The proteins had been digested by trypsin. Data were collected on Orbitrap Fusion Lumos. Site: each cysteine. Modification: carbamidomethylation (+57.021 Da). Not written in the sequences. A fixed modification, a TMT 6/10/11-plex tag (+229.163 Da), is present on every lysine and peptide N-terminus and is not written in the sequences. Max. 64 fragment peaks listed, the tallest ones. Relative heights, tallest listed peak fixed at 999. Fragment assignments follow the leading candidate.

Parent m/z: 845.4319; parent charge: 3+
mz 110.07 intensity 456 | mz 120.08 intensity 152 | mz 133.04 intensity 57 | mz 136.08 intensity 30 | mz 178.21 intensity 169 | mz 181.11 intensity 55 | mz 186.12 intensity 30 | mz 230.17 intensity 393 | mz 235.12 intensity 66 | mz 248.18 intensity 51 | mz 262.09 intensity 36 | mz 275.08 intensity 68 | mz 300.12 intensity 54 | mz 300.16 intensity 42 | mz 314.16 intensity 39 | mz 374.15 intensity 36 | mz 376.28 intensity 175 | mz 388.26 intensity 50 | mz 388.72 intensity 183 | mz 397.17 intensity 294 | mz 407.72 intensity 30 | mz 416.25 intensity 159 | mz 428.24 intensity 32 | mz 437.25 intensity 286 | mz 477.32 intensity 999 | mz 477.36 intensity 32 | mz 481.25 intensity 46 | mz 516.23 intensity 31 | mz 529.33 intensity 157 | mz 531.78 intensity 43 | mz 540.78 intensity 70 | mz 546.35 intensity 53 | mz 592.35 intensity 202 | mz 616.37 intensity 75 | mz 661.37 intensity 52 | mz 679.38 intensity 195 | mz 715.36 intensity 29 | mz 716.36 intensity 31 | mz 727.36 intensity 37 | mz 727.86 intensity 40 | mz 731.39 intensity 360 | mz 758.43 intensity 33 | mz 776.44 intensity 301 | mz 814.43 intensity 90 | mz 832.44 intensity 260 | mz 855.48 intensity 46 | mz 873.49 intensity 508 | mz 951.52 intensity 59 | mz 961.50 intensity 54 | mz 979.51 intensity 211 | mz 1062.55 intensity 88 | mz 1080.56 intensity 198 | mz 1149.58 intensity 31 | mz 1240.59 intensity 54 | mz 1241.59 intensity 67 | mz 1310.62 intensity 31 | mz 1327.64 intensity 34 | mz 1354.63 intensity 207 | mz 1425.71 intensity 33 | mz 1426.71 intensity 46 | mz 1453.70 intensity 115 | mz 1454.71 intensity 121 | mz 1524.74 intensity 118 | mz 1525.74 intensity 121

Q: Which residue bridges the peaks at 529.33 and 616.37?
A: That is a gap of 87.04, so it matches serine (S) (residue mass 87.03).

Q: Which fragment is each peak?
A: 376.28 is y(1), 477.32 is y(2), 592.35 is y(3), 679.38 is y(4), 776.44 is y(5), 388.72 is y(5)²⁺, 873.49 is y(6), 437.25 is y(6)²⁺, 416.25 is b(1), 529.33 is b(2), 616.37 is b(3), 731.39 is b(4), 832.44 is b(5), 979.51 is b(6), 1080.56 is b(7), 1240.59 is b(8), 1354.63 is b(9), 1453.70 is b(10), 1524.74 is b(11), 661.37 is y(4)-H2O, 758.43 is y(5)-H2O, 855.48 is y(6)-H2O, 428.24 is y(6)-H2O²⁺, 814.43 is b(5)-H2O, 961.50 is b(6)-H2O, 1062.55 is b(7)-H2O, 388.26 is a(1), 951.52 is a(6), 1425.71 is a(10), 235.12 is internal-HP, 262.09 is internal-TC, 275.08 is internal-CN, 300.12 is internal-PSN[+0.9840], 374.15 is internal-CNV, 397.17 is internal-PPSN[+0.9840], 110.07 is immonium H, 120.08 is immonium F, 133.04 is immonium C(cam), 230.17 is whole tag, 1241.59 is b(8) isotope, 1426.71 is a(10) isotope, 1454.71 is b(10) isotope, 1525.74 is b(11) isotope

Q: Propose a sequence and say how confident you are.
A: WLSDTFTCNVAHPPSN[+0.9840]TK [99%]